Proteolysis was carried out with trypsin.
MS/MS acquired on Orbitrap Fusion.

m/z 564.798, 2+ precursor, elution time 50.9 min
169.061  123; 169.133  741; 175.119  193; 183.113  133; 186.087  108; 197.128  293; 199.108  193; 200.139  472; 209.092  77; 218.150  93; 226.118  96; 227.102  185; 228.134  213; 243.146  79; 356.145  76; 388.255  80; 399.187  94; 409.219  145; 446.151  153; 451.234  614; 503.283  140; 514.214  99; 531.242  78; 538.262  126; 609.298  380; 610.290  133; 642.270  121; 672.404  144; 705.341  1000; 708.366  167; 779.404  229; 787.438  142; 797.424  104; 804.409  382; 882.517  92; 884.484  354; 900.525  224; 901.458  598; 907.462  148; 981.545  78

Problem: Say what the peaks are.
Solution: 200.139 a3, 228.134 b3, 388.255 y3, 399.187 internal PVSD, 446.151 internal SDDQ, 451.234 y8++, 503.283 y4, 514.214 internal PVSDD, 642.270 internal PVSDDQ, 705.341 y6, 804.409 y7, 901.458 y8

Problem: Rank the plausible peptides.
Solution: AGVPVSDDQIK (99%)
Looks chimeric with: ANPEEGGKQAVAEAYR (3+, m/z 563.94): 175.119 y1, 186.087 b2, 409.219 y3, 538.262 y4, 609.298 y5, 708.366 y6, 779.404 y7, 907.462 y8